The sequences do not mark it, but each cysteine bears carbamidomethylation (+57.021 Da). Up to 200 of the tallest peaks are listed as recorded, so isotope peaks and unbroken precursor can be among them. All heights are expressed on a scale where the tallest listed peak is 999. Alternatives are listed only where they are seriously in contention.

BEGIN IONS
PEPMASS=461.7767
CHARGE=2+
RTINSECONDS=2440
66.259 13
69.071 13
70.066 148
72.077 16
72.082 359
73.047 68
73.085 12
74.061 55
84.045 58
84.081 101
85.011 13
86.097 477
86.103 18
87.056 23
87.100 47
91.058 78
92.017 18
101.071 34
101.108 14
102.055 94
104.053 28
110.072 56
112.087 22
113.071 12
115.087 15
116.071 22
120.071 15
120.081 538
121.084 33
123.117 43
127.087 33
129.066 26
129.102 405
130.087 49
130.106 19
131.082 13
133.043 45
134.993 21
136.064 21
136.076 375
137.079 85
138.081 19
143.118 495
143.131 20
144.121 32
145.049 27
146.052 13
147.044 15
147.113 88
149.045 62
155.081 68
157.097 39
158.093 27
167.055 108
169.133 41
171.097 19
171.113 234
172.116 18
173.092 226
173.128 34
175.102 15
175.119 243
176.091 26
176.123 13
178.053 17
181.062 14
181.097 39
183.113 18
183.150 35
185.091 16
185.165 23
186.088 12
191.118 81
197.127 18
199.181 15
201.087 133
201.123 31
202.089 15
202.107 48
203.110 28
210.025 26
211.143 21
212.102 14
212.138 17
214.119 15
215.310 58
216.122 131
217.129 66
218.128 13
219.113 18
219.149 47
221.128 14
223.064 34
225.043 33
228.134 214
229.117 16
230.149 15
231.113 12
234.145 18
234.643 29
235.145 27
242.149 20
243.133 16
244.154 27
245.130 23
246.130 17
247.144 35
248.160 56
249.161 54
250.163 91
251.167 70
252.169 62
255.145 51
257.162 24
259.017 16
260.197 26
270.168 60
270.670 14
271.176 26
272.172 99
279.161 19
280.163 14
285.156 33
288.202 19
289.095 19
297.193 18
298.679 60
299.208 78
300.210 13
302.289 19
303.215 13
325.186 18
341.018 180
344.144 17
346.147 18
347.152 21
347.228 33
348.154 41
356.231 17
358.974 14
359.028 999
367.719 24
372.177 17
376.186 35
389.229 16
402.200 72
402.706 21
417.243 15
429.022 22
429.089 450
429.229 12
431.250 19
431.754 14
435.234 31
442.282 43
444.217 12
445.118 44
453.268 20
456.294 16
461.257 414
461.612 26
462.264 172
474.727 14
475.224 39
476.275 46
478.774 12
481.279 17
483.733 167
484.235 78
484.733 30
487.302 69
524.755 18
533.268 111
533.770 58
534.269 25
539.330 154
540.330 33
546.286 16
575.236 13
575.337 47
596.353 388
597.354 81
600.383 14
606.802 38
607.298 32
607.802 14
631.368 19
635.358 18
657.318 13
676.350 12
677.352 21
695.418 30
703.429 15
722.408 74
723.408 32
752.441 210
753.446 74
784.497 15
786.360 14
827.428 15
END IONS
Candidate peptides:
1. AVGVGPGIPR: firm, 99%
Calculated monoisotopic mass: 921.5396 Da
Precursor mass error: -0.8 ppm
Bond coverage: 7 of 9
Source protein: Similar to Uncharacterized protein conserved in bacteria with a cystatin-like fold (Esi_0027_0133, D7FUF9)
Location: 311-320
Measured neutral mass: 921.539 Da
Order not shown by the fragments: A1-V2, G7-I8
What each peak is:
Imm-P	70.07
Imm-V	72.08
Imm-V iso1	73.09
Imm-L/I	86.10
Imm-L/I iso1	87.10
Imm-R-NH3	112.09
a2	143.12
a2 iso1	144.12
y1-NH3	158.09
b2	171.11
b2 iso1	172.12
y1	175.12
y1 iso1	176.12
internal GPG	212.10
internal GVG	214.12
b3	228.13
y2-NH3	255.15
y5^2+	270.17
y5^2+ iso1	270.67
y2	272.17
y6^2+	298.68
internal GPGI	325.19
y4	442.28
prec-NH3^2+	453.27
b6	481.28
y5	539.33
y5 iso1	540.33
y6	596.35
y6 iso1	597.35
y7	695.42
y8	752.44
y8 iso1	753.45

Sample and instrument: The sample analysed here came from Ectocarpus siliculosus. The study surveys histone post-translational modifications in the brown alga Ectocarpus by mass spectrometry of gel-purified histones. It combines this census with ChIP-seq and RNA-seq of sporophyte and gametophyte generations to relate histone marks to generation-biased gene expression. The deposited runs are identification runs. Recorded for this sample: strain: Ec32; material: histones from isolated nuclei; extract: acid-extracted histones, SDS-PAGE gel band, protease digest. The protease here was trypsin. Fragmentation was carried out by HCD, with Q Exactive HF-X as the instrument.